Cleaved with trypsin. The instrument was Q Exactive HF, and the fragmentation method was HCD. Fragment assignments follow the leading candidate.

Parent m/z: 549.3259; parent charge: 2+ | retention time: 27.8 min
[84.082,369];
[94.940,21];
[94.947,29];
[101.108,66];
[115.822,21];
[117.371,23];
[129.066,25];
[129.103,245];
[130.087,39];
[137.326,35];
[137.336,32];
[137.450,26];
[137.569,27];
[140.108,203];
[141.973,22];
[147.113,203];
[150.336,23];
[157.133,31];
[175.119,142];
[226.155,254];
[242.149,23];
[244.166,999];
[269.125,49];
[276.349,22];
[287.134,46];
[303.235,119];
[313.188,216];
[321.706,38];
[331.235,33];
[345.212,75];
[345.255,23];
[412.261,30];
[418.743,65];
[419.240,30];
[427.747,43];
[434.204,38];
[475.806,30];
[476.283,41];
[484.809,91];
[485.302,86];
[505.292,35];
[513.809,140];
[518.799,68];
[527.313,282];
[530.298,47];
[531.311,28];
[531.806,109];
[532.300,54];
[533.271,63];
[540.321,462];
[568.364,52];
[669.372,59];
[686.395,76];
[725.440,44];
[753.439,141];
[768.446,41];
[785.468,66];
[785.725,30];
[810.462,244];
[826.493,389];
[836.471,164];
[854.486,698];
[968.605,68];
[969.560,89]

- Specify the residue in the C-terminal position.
  Lysine [K].

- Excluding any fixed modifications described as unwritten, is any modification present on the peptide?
  Yes, modified as follows: propionylation on K3.

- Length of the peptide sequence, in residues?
  10 residues long.

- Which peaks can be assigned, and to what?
  84.082	immonium K-NH3
101.108	immonium K
129.066	b2
129.103	y1-H2O
130.087	y1-NH3
147.113	y1
226.155	y2-H2O
242.149	internal-GK[Propionyl]
244.166	y2
269.125	internal-GQT-H2O
287.134	internal-GQT
313.188	b3
345.212	y3
412.261	b4
418.743	b8-H2O²⁺
419.240	b8-NH3²⁺
427.747	b8²⁺
485.302	y8²⁺
505.292	y9-NH3²⁺
513.809	y9²⁺
530.298	y5
540.321	precursor-H2O²⁺
568.364	b5
669.372	y6-NH3
686.395	y6
725.440	a7
753.439	b7
768.446	y7-NH3
785.468	y7
826.493	a8
836.471	b8-H2O
854.486	b8

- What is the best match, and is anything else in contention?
  AGK[Propionyl]VRGQTPK - fairly confident, 90%

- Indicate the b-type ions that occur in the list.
  b2, b3, b4, b5, b7 and b8.

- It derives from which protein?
  Ubiquitin-like FUBI-ribosomal protein eS30 fusion protein (FAU, P62861), residues 83 to 92.

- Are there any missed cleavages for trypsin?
  1 missed: after R5.

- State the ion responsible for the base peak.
  Ion y2 is the peak at m/z 244.166: the last 2 residues (PK), charge 1+.